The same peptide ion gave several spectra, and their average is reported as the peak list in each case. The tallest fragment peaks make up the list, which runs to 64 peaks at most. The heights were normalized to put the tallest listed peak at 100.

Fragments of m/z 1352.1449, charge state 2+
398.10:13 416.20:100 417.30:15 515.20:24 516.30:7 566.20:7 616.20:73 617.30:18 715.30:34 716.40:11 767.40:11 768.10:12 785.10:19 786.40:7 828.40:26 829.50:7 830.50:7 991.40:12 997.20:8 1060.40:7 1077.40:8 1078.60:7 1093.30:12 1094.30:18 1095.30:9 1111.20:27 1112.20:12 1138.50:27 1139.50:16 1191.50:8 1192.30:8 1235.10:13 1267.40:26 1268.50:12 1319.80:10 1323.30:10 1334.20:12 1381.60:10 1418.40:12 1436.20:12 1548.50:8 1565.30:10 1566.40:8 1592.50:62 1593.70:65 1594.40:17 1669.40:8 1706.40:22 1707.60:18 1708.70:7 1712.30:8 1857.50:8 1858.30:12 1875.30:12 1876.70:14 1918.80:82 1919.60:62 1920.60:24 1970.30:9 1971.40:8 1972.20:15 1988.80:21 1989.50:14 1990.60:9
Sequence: AYSYVNSPDNPDLEFYLVTVPDGK
Estimated probability: 99%
Could also be: none found
Modified residues: none
Formula: C124H179N27O41
Theoretical neutral mass: 2702.2752 Da
Share of listed intensity explained: 68%
Backbone bonds with an ion: 14 of 23
Residues the ladder does not order: A1-Y2, S3-V5, N6-S7, P8-D9, P11-D12, P21-K24
Assigned peaks: y4-H2O at 398.10, y4 at 416.20, y4 M+1 at 417.30, y5 at 515.20, y5 M+1 at 516.30, b5-H2O at 566.20, y6 at 616.20, y6 M+1 at 617.30, y7 at 715.30, y7 M+1 at 716.40, b7-NH3 at 768.10, b7 at 785.10, y8 at 828.40, y8 M+1 at 829.50, y9 at 991.40, b9 at 997.20, y19 2+ at 1060.40, b10-H2O at 1093.30, b10-NH3 at 1094.30, b10-NH3 M+1 at 1095.30, b10 at 1111.20, b10 M+1 at 1112.20, y10 at 1138.50, y10 M+1 at 1139.50, y21 2+ or b11-NH3 at 1191.50, y22 2+ at 1235.10, y11 at 1267.40, y11 M+1 at 1268.50, b12 at 1323.30, b14-NH3 at 1548.50, y14 at 1592.50, y14 M+1 at 1593.70, y17 at 1918.80, b17 at 1988.80

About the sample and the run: Sample species: Escherichia coli. The technique used to fragment the peptides was CID. Fragments were measured at unit resolution, so match them within 0.5 m/z.